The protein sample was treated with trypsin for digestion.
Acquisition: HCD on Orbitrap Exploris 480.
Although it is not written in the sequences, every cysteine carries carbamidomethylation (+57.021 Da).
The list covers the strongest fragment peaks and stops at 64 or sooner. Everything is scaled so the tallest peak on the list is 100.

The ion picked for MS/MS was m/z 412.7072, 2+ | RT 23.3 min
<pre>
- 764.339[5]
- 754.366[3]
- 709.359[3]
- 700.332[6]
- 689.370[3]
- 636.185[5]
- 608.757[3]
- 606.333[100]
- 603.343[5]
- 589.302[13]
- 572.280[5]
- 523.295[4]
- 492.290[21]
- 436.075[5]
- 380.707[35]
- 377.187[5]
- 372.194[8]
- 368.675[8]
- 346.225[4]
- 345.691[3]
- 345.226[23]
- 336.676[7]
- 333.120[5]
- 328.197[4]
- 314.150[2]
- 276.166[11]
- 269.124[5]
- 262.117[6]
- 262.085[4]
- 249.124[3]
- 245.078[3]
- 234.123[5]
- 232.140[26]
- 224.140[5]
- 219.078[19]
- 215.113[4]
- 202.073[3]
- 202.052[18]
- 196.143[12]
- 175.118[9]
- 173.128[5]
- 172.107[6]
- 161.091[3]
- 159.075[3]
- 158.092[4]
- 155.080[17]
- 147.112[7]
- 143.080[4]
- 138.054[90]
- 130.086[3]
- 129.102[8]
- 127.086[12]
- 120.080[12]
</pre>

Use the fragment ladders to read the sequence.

The precursor sits at m/z 412.7072 with charge 2+, so the neutral mass is 823.400 Da.

Here is the y series, read from the C-terminus and starting from water plus a proton (19.018):
y1 175.118: +156.100 = R
y2 232.140: +57.022 = G
y3 345.226: +113.086 = L/I
y4 492.290: +147.064 = F
y5 606.333: +114.043 = N
Subtract the last y ion from the whole peptide (MH+): 218.07 = possibly A + M(+15.99), or M + S (order not shown)

Start at 1.007 (a proton) and follow the b series from the N-terminus:
b2 219.078: +218.071 = possibly A + M(+15.99), or M + S (order not shown)
b3 333.120: +114.042 = N

Result: <218.071>NFLGR, incomplete where a mass is shown. I and L are not distinguished.

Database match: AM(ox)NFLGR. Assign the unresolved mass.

218.071 = AM(ox) (calculated 218.073)
The peptide's calculated mass is 823.401 Da.

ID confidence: secure
Peak assignments: y(5)+ (606.333), p-CH4SO++ (380.707), y(2)+ (232.140), y(3)+ (345.226), y(4)+ (492.290), b(2)+ (219.078), b(2)-CH4SO+ (155.080), y(5)-NH3+ (589.302), imm F (120.080), y(1)+ (175.118), y(6)-NH3++ (368.675), internal NF (262.117), b(3)-CH4SO+ (269.124), internal NF-CO (234.123), y(6)++ (377.187), b(3)+ (333.120), y(1)-NH3+ (158.092), internal M(ox)N (262.085), y(3)-NH3+ (328.197), y(2)-NH3+ (215.113), y(6)-CH4SO+ (689.370)